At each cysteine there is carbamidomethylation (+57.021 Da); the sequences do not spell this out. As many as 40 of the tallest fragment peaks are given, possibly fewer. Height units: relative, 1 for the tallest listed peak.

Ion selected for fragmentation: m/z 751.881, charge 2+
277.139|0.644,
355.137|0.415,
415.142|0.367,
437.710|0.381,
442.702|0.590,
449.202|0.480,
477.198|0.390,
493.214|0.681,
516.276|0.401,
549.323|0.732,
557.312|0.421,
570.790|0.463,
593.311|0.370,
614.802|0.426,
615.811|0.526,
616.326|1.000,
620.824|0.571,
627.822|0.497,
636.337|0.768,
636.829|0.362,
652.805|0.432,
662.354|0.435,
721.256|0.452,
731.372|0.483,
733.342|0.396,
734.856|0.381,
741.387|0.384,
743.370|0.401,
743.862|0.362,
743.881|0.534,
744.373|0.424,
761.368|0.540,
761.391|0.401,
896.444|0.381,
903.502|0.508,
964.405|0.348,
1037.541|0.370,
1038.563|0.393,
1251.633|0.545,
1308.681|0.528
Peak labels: 662.354 is y6 | 1251.633 is y11 | 1308.681 is y12 +G | 743.370 is precursor-17^2
Top hit: HGGNQIYAAVYGPR
Est. probability: 0.60
Measured neutral mass: 1501.747 Da

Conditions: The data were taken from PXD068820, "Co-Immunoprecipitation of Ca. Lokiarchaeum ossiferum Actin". Taxon: Candidatus Lokiarchaeum ossiferum. Peptides were generated by digestion with trypsin. Spectra were acquired on timsTOF HT.